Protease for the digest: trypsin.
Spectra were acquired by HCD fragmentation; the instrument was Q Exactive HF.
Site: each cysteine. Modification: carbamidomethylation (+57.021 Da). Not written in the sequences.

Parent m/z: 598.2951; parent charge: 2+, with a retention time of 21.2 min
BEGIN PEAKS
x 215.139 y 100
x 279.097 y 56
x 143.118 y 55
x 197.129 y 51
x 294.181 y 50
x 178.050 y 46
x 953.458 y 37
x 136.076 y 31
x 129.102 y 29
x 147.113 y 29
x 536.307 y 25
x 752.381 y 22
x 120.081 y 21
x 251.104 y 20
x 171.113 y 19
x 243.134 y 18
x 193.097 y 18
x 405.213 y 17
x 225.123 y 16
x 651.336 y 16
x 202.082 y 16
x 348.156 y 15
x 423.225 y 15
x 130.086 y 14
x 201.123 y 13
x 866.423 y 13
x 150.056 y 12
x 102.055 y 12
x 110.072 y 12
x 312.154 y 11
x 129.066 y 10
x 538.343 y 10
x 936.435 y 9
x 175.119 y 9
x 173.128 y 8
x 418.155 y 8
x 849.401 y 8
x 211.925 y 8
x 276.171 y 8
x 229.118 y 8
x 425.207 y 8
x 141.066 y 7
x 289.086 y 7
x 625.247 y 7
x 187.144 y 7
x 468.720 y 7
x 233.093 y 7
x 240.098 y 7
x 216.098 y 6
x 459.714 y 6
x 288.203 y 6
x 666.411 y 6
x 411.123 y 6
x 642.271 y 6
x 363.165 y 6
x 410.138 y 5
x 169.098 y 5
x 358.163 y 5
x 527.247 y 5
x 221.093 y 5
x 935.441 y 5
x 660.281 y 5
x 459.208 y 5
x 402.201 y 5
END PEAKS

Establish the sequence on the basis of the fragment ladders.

Taking the precursor at m/z 598.2951 with its charge of 2+, we get a neutral mass of 1194.576 Da.

y series, C-terminal residue first, counted from water plus a proton (19.018):
y1 147.113: +128.095 = K
y2 294.181: +147.068 = F
y3 423.225: +129.044 = E
y4 536.307: +113.082 = L/I
y5 651.336: +115.029 = D
y6 752.381: +101.045 = T
y7 866.423: +114.042 = N
y8 953.458: +87.035 = S
Delta mass, final y ion to intact peptide (MH+): 242.12 = possibly E + L/I, or K + N

We read the b series from the N-terminus, starting from a proton (1.007):
b2 243.134: +242.127 = possibly E + L/I, or K + N
b? 660.281: +417.147 = an unread stretch

Partial sequence: (242.127 Da)SNTDLEFK. Each L may be isoleucine.

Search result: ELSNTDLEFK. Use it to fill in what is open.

EL accounts for the 242.127 gap (calc. 242.127).
The peptide's calculated mass is 1194.577 Da.

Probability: 0.99
Peaks accounted for: y1 147.113, y2 294.181, y3 423.225, y4 536.307, y5 651.336, y6 752.381, y7 866.423, y8 953.458, b2 243.134, b6 660.281, y1-18 129.102, y1-17 130.086, y2-18 276.171, y3-18 405.213, y7-17 849.401, y7-17(2+) 425.207, y8-18 935.441, y8-17 936.435, y8-17(2+) 468.720, b2-18 225.123, b3-18 312.154, b5-18 527.247, b6-18 642.271, a1 102.055, a2 215.139, internal-LS-28 173.128, internal-LS 201.123, internal-SN 202.082, internal-NT 216.098, internal-DL 229.118, internal-DLE 358.163, internal-SNTD 418.155, internal-TDLE 459.208, immonium F 120.081